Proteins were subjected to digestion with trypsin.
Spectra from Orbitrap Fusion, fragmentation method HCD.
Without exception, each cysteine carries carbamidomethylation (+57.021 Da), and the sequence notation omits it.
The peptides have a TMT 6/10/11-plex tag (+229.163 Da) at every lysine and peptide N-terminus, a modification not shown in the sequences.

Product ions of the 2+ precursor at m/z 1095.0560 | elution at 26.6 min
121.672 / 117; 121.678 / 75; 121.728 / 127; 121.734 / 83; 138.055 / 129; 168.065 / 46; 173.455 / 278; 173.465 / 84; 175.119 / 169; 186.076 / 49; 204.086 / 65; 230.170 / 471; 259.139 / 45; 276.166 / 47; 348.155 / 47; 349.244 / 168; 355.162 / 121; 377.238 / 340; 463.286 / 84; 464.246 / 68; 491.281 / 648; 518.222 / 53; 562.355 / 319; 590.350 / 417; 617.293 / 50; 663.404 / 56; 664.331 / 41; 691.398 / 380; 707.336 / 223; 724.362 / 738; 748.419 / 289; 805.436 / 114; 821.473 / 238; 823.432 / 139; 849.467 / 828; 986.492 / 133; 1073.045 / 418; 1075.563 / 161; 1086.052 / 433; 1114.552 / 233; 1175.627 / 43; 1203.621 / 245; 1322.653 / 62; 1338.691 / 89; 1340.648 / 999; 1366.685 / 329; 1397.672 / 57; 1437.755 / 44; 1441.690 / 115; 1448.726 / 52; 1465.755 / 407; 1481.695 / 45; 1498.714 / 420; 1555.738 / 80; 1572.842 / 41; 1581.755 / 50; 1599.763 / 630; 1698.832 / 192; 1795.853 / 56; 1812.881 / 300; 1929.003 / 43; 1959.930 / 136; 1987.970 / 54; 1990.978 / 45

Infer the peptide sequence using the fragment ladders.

Taking the precursor at m/z 1095.0560 with its charge of 2+, we get a neutral mass of 2188.097 Da.

y series read C-terminus first; origin at water plus a proton (19.018):
y1 175.119: +156.101 = R
y2 276.166: +101.047 = T
y4 464.246: +188.080 = a mass that would fit G + M, or S + T
y6 724.362: +260.116 = a mass that would fit L/I + M(+15.99), or P + Y
y7 823.432: +99.070 = V
y8 986.492: +163.060 = Y
y9 1114.552: +128.060 = Q
y11 1340.648: +226.096 = a mass that would fit E + P
y12 1441.690: +101.042 = T
y13 1498.714: +57.024 = G
y14 1599.763: +101.049 = T
y15 1698.832: +99.069 = V
Step from the final y ion to the whole peptide (MH+): 490.27 = a mass that would fit F + N, after taking off the terminal +229.16

b ions read from the N-terminal end; the starting point is a proton (1.007):
b1 377.238: +376.231 = F with the terminal +229.16
b2 491.281: +114.043 = N
b3 590.350: +99.069 = V
b4 691.398: +101.048 = T
b5 748.419: +57.021 = G
b6 849.467: +101.048 = T
b8 1075.563: +226.096 = a mass that would fit E + P
b9 1203.621: +128.058 = Q
b10 1366.685: +163.064 = Y
b11 1465.755: +99.070 = V

These singly charged ions give only part of the sequence: FNVTGT(226.096 Da)QYV(260.116 Da)(188.080 Da)TR.

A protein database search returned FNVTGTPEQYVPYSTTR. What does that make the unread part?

- PE: calculated 226.095, observed 226.096
- PY: calculated 260.116, observed 260.116
- ST: calculated 188.080, observed 188.080
The whole peptide comes to 2188.100 Da, against 2188.097 measured.

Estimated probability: 0.99
Assignments:
* 175.119 = y1
* 230.170 = cleaved tag
* 259.139 = y2-NH3
* 276.166 = y2
* 348.155 = internal PYS
* 349.244 = a1
* 355.162 = internal PEQ
* 377.238 = b1
* 463.286 = a2
* 464.246 = y4
* 491.281 = b2
* 518.222 = internal PEQY
* 562.355 = a3
* 590.350 = b3
* 617.293 = internal PEQYV
* 663.404 = a4
* 691.398 = b4
* 707.336 = y6-NH3
* 724.362 = y6
* 748.419 = b5
* 821.473 = a6
* 823.432 = y7
* 849.467 = b6
* 986.492 = y8
* 1075.563 = b8
* 1086.052 = prec-H2O^2
* 1114.552 = y9
* 1175.627 = a9
* 1203.621 = b9
* 1338.691 = a10
* 1340.648 = y11
* 1366.685 = b10
* 1437.755 = a11
* 1441.690 = y12
* 1448.726 = b11-NH3
* 1465.755 = b11
* 1481.695 = y13-NH3
* 1498.714 = y13
* 1581.755 = y14-H2O
* 1599.763 = y14
* 1698.832 = y15